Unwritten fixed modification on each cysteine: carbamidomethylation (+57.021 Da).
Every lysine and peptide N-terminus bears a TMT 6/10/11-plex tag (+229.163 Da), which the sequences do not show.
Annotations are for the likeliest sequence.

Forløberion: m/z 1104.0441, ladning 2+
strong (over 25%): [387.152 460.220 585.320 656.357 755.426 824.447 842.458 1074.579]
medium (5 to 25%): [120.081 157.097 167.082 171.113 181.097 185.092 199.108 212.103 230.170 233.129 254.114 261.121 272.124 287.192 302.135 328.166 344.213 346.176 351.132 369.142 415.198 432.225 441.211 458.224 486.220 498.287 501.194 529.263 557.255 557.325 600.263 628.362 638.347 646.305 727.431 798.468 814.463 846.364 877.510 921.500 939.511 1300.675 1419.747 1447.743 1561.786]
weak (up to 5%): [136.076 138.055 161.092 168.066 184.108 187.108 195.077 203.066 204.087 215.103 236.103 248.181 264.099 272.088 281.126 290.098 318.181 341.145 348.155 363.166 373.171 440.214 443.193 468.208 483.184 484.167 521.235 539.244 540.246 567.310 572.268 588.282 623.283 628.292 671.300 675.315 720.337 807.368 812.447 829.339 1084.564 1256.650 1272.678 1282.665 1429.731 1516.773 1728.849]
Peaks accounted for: 161.092: y2 +AA, 646.305: y7, 287.192: b1 +G, 344.213: b2 +G, 498.287: b4 +PG, 585.320: b5 +S, 656.357: b6 +A, 755.426: b7 +V, 842.458: b8 +S, 939.511: b9 +P, 1300.675: b12 +YPT, 1447.743: b13 +F, 1561.786: b14 +N, 628.292: y7-H2O, 567.310: b5-H2O, 638.347: b6-H2O, 824.447: b8-H2O, 921.500: b9-H2O, 1084.564: b10-H2O, 1282.665: b12-H2O, 1429.731: b13-H2O, 1728.849: b16-NH3, 557.325: a5, 628.362: a6, 727.431: a7, 814.463: a8, 1272.678: a12, 1419.747: a13, 157.097: int(SP-CO), 167.082: int(SP-H2O), 171.113: int(AV), 181.097: int(PT-H2O), 184.108: int(NP-CO), 185.092: int(SP), 187.108: int(VS), 199.108: int(PT), 203.066: int(SD), 212.103: int(NP), 215.103: int(DV), 233.129: int(PY-CO), 254.114: int(PSS-H2O), 261.121: int(PY), 272.088: int(SSD-H2O), 272.124: int(PSS), 290.098: int(SSD), 302.135: int(SDV), 328.166: int(PTF-H2O), 346.176: int(PTF), 348.155: int(SPY), 363.166: int(TFN), 373.171: int(SDVA), 387.152: int(PSSD), 460.220: int(PTFN), 486.220: int(PSSDV), 557.255: int(PSSDVA), 720.337: int(PYPTFN), 120.081: F immonium, 136.076: Y immonium, 230.170: tag ion
Putative peptide: GGPGSAVSPYPTFNPSSDVAA (99%)
Mods: only the fixed ones; Matched intensity: 79%; Bond coverage: 12 of 20; Protein match: Annexin A1 (ANXA1, P04083); Position in protein: 30-50; Organism: Homo sapiens; Residues whose order the peaks leave open: P3-G4, Y10-T12, P15-V19

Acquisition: Material from Homo sapiens was analysed. The digest was prepared with trypsin. Spectra were acquired on Q Exactive HF-X. Processing: isotope clusters collapsed and converted to charge 1; other peaks left as measured.